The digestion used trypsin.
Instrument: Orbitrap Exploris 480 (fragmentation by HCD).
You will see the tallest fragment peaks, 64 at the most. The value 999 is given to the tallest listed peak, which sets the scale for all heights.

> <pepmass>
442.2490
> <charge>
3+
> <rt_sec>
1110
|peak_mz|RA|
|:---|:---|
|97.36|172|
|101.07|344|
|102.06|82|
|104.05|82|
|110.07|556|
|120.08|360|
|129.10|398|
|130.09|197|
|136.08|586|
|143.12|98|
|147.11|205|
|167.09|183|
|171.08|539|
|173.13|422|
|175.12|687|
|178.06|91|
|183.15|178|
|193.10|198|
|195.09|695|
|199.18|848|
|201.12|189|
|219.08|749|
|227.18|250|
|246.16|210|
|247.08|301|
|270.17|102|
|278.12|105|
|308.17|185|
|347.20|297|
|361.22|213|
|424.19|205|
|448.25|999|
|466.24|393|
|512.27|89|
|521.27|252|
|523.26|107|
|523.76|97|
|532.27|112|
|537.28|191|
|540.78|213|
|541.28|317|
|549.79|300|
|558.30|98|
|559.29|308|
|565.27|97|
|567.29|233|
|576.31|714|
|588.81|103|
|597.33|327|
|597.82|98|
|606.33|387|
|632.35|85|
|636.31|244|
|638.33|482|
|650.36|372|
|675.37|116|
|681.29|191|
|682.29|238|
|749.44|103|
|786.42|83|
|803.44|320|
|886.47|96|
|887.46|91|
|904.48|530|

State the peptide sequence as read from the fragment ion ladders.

For precursor m/z 442.2490 and charge 3+: neutral mass 1323.725 Da.

y ladder, starting at 19.018 for water plus a proton, read from the C-terminus:
y1 175.12: +156.10 = R
y2 246.16: +71.04 = A
y3 347.20: +101.04 = T
y4 448.25: +101.05 = T
y5 576.31: +128.06 = Q
y6 675.37: +99.06 = V
y7 803.44: +128.07 = Q
y8 904.48: +101.04 = T
MH+ exceeds the last y ion by 420.25, corresponding to a stretch that the mass alone does not identify

b series, read from the N-terminus, beginning at a proton (1.007):
b2 227.18: +226.17 = possibly L/I + L/I
b(n) 650.36: +423.18 = a stretch that the mass alone does not identify
b(n) 749.44: +99.08 = V

From b 227.18, y 904.48 and the neutral mass: 194.08 = tentatively G + H, order unknown

Putting the steps together: [gap 226.17][gap 194.08]TQVQTTAR. This is not a full sequence.

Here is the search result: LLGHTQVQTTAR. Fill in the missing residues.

226.17 = LL (calculated 226.168)
194.08 = GH (calculated 194.080)
The whole peptide comes to 1323.726 Da, against 1323.725 measured.

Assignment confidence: very strong
Identified fragments: immonium Q (101.07), immonium H (110.07), internal-GH-CO (167.09), y1 (175.12), internal-GH (195.09), a2 (199.18), b2 (227.18), y2 (246.16), internal-LGH (308.17), y3 (347.20), internal-GHTQ (424.19), y4 (448.25), internal-HTQV (466.24), y9-H2O++ (512.27), y9++ (521.27), y10-H2O++ (540.78), y10-NH3++ (541.28), y10++ (549.79), y5-H2O (558.30), y5-NH3 (559.29), y5 (576.31), y11-H2O++ (597.33), y11-NH3++ (597.82), y11++ (606.33), b6-H2O (632.35), b6 (650.36), y6 (675.37), b7 (749.44), y7 (803.44), y8-H2O (886.47), y8-NH3 (887.46), y8 (904.48)